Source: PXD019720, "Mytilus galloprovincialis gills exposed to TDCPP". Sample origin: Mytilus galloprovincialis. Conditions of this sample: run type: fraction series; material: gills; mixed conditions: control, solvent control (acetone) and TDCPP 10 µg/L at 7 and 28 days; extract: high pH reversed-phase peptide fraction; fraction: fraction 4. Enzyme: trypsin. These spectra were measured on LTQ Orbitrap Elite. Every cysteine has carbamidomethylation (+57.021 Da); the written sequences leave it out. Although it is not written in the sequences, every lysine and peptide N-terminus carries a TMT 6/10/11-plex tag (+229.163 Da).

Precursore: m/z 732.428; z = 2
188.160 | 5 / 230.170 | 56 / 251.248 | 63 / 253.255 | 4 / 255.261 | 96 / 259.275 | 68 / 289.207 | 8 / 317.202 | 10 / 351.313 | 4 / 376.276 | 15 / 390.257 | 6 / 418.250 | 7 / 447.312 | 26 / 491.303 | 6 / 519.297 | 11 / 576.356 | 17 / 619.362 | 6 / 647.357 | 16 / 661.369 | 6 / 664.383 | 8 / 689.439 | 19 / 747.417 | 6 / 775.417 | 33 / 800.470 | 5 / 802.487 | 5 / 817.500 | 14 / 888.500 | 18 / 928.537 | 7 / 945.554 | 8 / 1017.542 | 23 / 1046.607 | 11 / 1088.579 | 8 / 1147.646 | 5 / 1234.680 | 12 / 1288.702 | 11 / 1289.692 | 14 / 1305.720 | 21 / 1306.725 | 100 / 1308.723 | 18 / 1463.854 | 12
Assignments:
ion	m/z
y1	376.28
y2	447.31
y3	576.36
y4	689.44
y5	817.50
y6	945.55
y7	1046.61
y8	1147.65
b1	317.20
b2	418.25
b3	519.30
b4	647.36
b5	775.42
b6	888.50
b7	1017.54
b8	1088.58
y5-17	800.47
y6-17	928.54
a1	289.21
a2	390.26
a3	491.30
a4	619.36
a5	747.42
precursor	1463.85
tag ion	230.17
Best match: STTQQLEAK (confidence 99%)
PTMs: only the fixed ones
Explained intensity: 45%
Protein's organism: Mytilus galloprovincialis
Observed mass: 1462.841 Da
Stretches of unproven order: none